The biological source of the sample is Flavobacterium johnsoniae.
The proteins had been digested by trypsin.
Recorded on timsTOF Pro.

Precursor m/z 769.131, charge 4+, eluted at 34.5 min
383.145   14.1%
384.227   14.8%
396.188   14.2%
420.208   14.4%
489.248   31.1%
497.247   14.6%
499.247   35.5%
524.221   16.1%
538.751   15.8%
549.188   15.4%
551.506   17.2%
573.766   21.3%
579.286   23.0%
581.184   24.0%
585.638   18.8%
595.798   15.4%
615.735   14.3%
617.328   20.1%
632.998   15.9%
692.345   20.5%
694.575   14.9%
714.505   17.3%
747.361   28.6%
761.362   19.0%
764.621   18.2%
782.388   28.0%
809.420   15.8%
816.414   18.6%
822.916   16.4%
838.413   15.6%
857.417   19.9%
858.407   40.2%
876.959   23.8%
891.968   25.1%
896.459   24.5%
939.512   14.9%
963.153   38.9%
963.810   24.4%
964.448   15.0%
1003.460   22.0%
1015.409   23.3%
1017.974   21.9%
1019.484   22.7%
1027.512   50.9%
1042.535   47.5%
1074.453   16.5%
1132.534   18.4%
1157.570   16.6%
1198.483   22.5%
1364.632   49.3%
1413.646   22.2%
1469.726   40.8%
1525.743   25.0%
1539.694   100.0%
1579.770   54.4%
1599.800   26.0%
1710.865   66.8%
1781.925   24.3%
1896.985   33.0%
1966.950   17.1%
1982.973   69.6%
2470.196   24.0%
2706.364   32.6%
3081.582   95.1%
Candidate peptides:
  WDANKELYASNALQTTHNLSAQGNLGEK (prob. 90%)
Mods: none
Elemental formula: C132H205N39O46
Monoisotopic mass: 3072.4901 Da
Backbone bonds with an ion: 9 of 27
Specificity: one end was not made by the enzyme
Order not shown by the fragments: D2-L7, S10-N11, L13-Q14, T15-S20, A21-Q22, G23-K28
Fragment matches:
383.145   14.1% = ?
384.227   14.8% = ?
396.188   14.2% = ?
420.208   14.4% = b7-H2O++
489.248   31.1% = ?
497.247   14.6% = ?
499.247   35.5% = ?
524.221   16.1% = ?
538.751   15.8% = ?
549.188   15.4% = ?
551.506   17.2% = ?
573.766   21.3% = ?
579.286   23.0% = ?
581.184   24.0% = ?
585.638   18.8% = ?
595.798   15.4% = ?
615.735   14.3% = ?
617.328   20.1% = y6
632.998   15.9% = ?
692.345   20.5% = ?
694.575   14.9% = ?
714.505   17.3% = ?
747.361   28.6% = ?
761.362   19.0% = ?
764.621   18.2% = parent-H2O++++
782.388   28.0% = ?
809.420   15.8% = ?
816.414   18.6% = y8
822.916   16.4% = ?
838.413   15.6% = ?
857.417   19.9% = b7
858.407   40.2% = ?
876.959   23.8% = ?
891.968   25.1% = ?
896.459   24.5% = ?
939.512   14.9% = ?
963.153   38.9% = y27+++
963.810   24.4% = ?
964.448   15.0% = ?
1003.460   22.0% = b8-NH3
1015.409   23.3% = ?
1017.974   21.9% = ?
1019.484   22.7% = ?
1027.512   50.9% = y20++
1042.535   47.5% = ?
1074.453   16.5% = ?
1132.534   18.4% = ?
1157.570   16.6% = ?
1198.483   22.5% = ?
1364.632   49.3% = ?
1413.646   22.2% = ?
1469.726   40.8% = y14
1525.743   25.0% = ?
1539.694   100.0% = ?
1579.770   54.4% = y15-H2O
1599.800   26.0% = ?
1710.865   66.8% = y16
1781.925   24.3% = y17
1896.985   33.0% = ?
1966.950   17.1% = ?
1982.973   69.6% = y19
2470.196   24.0% = ?
2706.364   32.6% = ?
3081.582   95.1% = ?